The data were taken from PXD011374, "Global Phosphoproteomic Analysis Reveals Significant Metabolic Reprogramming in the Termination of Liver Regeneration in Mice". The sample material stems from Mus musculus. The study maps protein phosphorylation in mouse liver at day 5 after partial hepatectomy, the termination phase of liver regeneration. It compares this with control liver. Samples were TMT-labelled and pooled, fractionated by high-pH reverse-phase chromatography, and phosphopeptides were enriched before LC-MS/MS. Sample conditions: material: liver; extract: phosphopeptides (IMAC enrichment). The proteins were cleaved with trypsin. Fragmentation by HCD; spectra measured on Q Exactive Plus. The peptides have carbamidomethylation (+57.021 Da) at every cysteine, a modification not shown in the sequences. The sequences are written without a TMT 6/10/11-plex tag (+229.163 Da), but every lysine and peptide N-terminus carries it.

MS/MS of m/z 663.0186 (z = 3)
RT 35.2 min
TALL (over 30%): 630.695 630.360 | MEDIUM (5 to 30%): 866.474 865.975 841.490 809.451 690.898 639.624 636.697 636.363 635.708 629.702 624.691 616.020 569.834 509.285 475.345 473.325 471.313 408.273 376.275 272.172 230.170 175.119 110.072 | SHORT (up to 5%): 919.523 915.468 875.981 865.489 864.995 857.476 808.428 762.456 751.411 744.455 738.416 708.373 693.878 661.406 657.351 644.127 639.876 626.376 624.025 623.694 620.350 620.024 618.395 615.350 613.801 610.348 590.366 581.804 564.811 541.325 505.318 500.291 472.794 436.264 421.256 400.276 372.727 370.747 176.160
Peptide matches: {"LKDEHGLEPAS(ph)PR": 0.99}
PTMs: phosphorylation on S11; Chemical formula: C78[13C]8H142N21[15N]2O28P; Theoretical neutral mass: 1986.0341 Da; Precursor error: -0.1 ppm; Explained intensity: 53%; Bond coverage: 8 of 12; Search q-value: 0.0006; Source protein: Chromodomain-helicase-DNA-binding protein 2 (Chd2, E9PZM4); Protein positions: 1355-1367; Taxon: Mus musculus; Measured neutral mass: 1986.034 Da
Matched peaks: 110.072 immonium H, 175.119 y_1, 230.170 cleaved tag, 272.172 y_2, 408.273 b_3++, 472.794 b_4++, 509.285 y_5-H3PO4, 541.325 b_5++, 569.834 b_6++, 626.376 b_7++, 630.360 prec-H3PO4+++, 630.695 prec-H3PO4+++ M+1, 690.898 b_8++, 751.411 y_7-H3PO4, 808.428 y_8-H3PO4, 809.451 b_11-H3PO4++